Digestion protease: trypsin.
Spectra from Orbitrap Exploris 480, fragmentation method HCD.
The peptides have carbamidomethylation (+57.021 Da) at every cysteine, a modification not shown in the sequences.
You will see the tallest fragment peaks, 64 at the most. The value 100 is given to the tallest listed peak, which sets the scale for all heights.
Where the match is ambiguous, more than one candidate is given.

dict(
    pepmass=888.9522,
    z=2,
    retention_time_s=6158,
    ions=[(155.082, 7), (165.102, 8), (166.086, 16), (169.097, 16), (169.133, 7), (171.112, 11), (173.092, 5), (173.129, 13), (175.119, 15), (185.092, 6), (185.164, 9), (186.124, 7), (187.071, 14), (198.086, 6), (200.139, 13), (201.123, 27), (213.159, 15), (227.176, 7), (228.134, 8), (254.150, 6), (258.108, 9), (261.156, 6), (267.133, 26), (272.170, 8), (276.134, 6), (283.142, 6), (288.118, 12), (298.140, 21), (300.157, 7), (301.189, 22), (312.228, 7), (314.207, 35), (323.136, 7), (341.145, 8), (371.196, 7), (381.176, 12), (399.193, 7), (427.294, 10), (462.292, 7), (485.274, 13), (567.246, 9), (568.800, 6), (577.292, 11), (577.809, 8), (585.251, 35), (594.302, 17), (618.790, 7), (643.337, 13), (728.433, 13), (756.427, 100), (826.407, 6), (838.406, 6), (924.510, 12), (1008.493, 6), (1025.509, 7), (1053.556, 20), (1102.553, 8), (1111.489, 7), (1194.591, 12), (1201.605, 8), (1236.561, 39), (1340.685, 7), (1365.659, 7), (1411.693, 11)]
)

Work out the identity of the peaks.
166.086,y1 +F
267.133,y2 +T
186.124,b2 +KG
485.274,b5 +DAI
643.337,b7 +TG
756.427,b8 +I
924.510,b10 +PA
1053.556,b11 +E
577.809,b12(2+) +T
1340.685,b14 +AD
1411.693,b15 +A
169.097,b2-17
283.142,b3-18
568.800,b12-18(2+)
728.433,a8
258.108,int. ADA
288.118,int. TAD
298.140,int. PAE
300.157,int. DAI
585.251,int. PAETAD

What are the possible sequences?
KGDAITGIPAETADAVTF, 0.99